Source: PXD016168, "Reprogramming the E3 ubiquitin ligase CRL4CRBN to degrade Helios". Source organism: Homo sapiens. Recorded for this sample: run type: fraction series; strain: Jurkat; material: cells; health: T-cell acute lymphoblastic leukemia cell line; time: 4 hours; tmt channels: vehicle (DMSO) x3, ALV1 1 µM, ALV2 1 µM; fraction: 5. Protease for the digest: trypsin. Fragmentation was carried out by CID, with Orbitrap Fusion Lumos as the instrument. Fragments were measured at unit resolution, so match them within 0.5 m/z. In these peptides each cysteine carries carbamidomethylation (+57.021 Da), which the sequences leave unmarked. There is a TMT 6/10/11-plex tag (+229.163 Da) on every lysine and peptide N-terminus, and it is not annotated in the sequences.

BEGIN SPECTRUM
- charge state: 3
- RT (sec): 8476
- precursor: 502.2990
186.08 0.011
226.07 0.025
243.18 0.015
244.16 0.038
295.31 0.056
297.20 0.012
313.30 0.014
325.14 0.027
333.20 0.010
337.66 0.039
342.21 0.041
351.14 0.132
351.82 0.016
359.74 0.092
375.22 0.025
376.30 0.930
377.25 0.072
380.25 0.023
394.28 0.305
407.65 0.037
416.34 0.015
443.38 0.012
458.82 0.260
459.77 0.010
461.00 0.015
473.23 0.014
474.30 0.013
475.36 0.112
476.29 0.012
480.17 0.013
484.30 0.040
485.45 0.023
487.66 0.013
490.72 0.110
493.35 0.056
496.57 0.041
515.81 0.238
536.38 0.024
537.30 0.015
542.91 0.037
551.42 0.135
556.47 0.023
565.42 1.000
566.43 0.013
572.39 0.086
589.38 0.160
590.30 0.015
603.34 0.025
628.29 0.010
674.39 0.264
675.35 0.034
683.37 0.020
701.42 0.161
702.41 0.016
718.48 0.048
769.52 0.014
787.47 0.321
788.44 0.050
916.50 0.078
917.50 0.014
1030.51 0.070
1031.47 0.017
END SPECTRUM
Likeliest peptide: IMEAIENVK - confident
Theoretical neutral mass: 1503.8736 Da
Error: +1.0 ppm
Matched intensity: 83%
Backbone bonds with an ion: 6 of 8
Protein: Pseudouridylate synthase PUS7L (PUS7L, Q9H0K6)
Location: 413-421
Taxon: Homo sapiens
Neutral mass: 1503.875 Da
Assignments: y(3) 2+ 295.31; b(4) 2+ 337.66; y(4)-NH3 2+ or y(4)-H2O 2+ 351.14; y(4) 2+ 359.74; y(1) 376.30; y(1) 13C 377.25; b(5) 2+ 394.28; b(6) 2+ 458.82; y(2) 475.36; y(2) 13C 476.29; b(7) 2+ 515.81; b(8)-H2O 2+ 556.47; b(8) 2+ 565.42; y(3)-NH3 572.39; y(3) 589.38; y(3) 13C 590.30; b(3) 603.34; b(4) 674.39; b(4) 13C 675.35; y(4)-NH3 701.42; y(4)-NH3 13C 702.41; y(4) 718.48; b(5) 787.47; b(5) 13C 788.44; b(6) 916.50; b(6) 13C 917.50; b(7) 1030.51; b(7) 13C 1031.47